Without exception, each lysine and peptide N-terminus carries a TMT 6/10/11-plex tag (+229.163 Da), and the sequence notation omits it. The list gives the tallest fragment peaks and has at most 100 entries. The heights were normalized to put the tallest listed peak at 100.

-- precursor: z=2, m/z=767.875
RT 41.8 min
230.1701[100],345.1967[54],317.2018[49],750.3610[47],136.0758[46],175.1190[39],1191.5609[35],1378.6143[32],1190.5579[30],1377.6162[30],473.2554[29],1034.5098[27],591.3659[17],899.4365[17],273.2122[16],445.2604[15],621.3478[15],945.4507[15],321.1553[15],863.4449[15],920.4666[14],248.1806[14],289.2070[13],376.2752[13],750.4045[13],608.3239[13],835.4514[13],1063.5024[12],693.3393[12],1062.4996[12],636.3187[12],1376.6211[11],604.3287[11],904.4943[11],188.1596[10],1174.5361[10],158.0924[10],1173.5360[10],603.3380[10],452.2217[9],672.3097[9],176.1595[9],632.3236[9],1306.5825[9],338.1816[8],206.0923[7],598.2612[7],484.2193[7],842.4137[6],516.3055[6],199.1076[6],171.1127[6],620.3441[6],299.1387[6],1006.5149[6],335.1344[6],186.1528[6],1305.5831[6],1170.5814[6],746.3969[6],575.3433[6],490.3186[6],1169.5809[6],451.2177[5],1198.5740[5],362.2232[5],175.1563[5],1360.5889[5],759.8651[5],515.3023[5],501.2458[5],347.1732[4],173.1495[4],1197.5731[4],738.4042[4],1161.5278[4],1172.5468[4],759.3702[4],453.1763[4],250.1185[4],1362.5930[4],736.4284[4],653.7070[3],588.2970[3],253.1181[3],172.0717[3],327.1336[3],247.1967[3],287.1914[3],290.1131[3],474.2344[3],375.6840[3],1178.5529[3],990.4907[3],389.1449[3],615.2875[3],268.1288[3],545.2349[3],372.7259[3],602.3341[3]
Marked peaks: 175.1190 is y1 | 338.1816 is y2 | 501.2458 is y3 | 615.2875 is y4 | 672.3097 is y5 | 842.4137 is y7 | 899.4365 is y8 | 1062.4996 is y9 | 1190.5579 is y10 | 345.1967 is b1 | 473.2554 is b2 | 636.3187 is b3 | 693.3393 is b4 | 750.3610 is b5 | 863.4449 is b6 | 920.4666 is b7 | 1034.5098 is b8 | 1197.5731 is b9 | 158.0924 is y1-NH3 | 321.1553 is y2-NH3 | 484.2193 is y3-NH3 | 598.2612 is y4-NH3 | 1173.5360 is y10-NH3 | 317.2018 is a1 | 445.2604 is a2 | 608.3239 is a3 | 835.4514 is a6 | 1006.5149 is a8 | 1169.5809 is a9 | 759.3702 is p-NH3^2 | 171.1127 is internal GI | 172.0717 is internal GN | 299.1387 is internal YY-CO | 327.1336 is internal YY | 335.1344 is internal GNY | 136.0758 is Imm-Y | 230.1701 is tag ion | 759.8651 is p-NH3^2 isotope | 1063.5024 is y9 isotope | 1170.5814 is a9 isotope | 1174.5361 is y10-NH3 isotope | 1191.5609 is y10 isotope | 1198.5740 is b9 isotope
Ranking:
1. DQYGGIGNYYR (prob. 99%)
Mods: only the fixed ones
Chemical formula: C66[13C]4H100N17[15N]O21
Monoisotopic mass: 1533.7415 Da
Matched intensity: 63%
From protein: CLIP-associating protein (chb, Q9NBD7)
Residues: 675-685
Taxon: Drosophila melanogaster

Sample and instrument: The sample was taken from Drosophila melanogaster. The sample: run type: fraction series; strain: w1118; material: thorax (skeletal muscle), male; mixed conditions: age 1 week and 8 weeks; fraction: 13. Peptides were generated by digestion with trypsin. Recorded with HCD fragmentation (instrument: Orbitrap Fusion).